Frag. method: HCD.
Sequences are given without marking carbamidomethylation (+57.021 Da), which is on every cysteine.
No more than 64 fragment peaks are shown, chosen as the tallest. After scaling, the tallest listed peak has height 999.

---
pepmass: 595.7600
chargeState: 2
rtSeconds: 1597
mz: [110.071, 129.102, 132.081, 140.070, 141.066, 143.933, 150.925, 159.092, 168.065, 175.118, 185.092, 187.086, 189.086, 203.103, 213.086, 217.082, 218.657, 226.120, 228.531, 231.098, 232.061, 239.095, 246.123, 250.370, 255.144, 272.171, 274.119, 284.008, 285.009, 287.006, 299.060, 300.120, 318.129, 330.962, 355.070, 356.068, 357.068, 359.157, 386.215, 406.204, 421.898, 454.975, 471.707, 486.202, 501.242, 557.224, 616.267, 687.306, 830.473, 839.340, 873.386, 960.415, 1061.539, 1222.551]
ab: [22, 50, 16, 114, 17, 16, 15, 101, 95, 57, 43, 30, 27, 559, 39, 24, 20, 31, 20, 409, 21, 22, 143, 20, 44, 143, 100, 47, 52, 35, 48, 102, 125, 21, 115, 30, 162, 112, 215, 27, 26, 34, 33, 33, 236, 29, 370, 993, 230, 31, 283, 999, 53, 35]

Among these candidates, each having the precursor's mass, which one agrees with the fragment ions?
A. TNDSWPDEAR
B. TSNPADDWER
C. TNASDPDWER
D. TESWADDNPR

Candidate D: TESWADDNPR. Matched fragment ions of the b and y series: 1 for A, 2 for B, 1 for C and 10 for D.

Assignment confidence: almost certain, 99%
Fragment assignments: 159.092: W immonium, 175.118: y1, 189.086: internal ES-CO, 203.103: a2, 213.086: b2-H2O, 217.082: internal ES, 231.098: b2, 246.123: internal SW-CO, 255.144: y2-NH3, 272.171: y2, 274.119: internal SW, 300.120: b3-H2O, 318.129: b3, 386.215: y3, 471.707: y8-H2O^2, 486.202: b4-H2O, 501.242: y4, 616.267: y5, 687.306: y6, 873.386: y7, 960.415: y8